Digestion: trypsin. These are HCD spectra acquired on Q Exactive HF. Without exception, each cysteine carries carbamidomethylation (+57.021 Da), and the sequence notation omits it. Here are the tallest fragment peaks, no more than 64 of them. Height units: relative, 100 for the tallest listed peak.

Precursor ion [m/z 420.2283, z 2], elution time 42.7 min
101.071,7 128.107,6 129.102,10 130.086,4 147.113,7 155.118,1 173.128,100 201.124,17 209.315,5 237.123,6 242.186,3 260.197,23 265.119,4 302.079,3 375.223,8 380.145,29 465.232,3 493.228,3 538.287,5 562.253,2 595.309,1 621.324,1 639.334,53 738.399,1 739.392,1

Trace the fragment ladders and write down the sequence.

The precursor m/z of 420.2283 at charge 2+ translates to a neutral mass of 838.442 Da.

y series, C-terminal residue first, counted from water plus a proton (19.018):
y1 147.113: +128.095 = K
y2 260.197: +113.084 = L/I
y3 375.223: +115.026 = D
y4 538.287: +163.064 = Y
y5 639.334: +101.047 = T
y6 738.399: +99.065 = V
Subtract the last y ion from the whole peptide (MH+): 101.05 = T

b series, N-terminal end first, starting from the mass of a proton (1.007):
b2 201.124: +200.117 = perhaps L/I + S, or T + V (order unknown)
b4 465.232: +264.108 = perhaps T + Y (order unknown)
What is left from the last b ion to MH+ less water: 356.21 = a stretch that the mass alone does not identify

Peptide match TVTYDLK; calc. mass 838.444 Da. Note that the steps do not separate L from I.

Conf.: very high, 99%
Peak identities: {"147.113": "y1", "260.197": "y2", "375.223": "y3", "538.287": "y4", "639.334": "y5", "738.399": "y6", "201.124": "b2", "465.232": "b4", "129.102": "y1-H2O", "130.086": "y1-NH3", "242.186": "y2-H2O", "621.324": "y5-H2O", "562.253": "b5-H2O", "173.128": "a2", "237.123": "internal TY-CO", "265.119": "internal TY", "380.145": "internal TYD", "493.228": "internal TYDL"}